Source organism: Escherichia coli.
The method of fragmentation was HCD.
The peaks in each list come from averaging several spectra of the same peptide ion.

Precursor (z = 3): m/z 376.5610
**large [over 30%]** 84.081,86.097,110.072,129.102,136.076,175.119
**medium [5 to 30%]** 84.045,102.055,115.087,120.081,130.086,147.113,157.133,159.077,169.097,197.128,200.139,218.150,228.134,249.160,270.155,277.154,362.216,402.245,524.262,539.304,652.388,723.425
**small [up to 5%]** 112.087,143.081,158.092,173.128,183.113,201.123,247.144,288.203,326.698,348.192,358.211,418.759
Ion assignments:
y1 +R	175.119
y2 +I	288.203
y3 +N	402.245
y4 +H	539.304
y4²⁺	270.155
y5 +L	652.388
y5²⁺	326.698
y6 +A	723.425
y6²⁺	362.216
y7²⁺ +I	418.759
y1-NH3	158.092
internal NI-CO	200.139
internal NI	228.134
internal YI-CO	249.160
internal YI	277.154
internal YIA	348.192
imm. K-NH3	84.081
imm. L/I	86.097
imm. H	110.072
imm. R-NH3	112.087
imm. Y	136.076
Leading candidate: KYIALHNIR [99%]
PTMs: none
Calculated mass: 1126.6611 Da
Explained intensity: 71%
Bonds covered: 7 of 8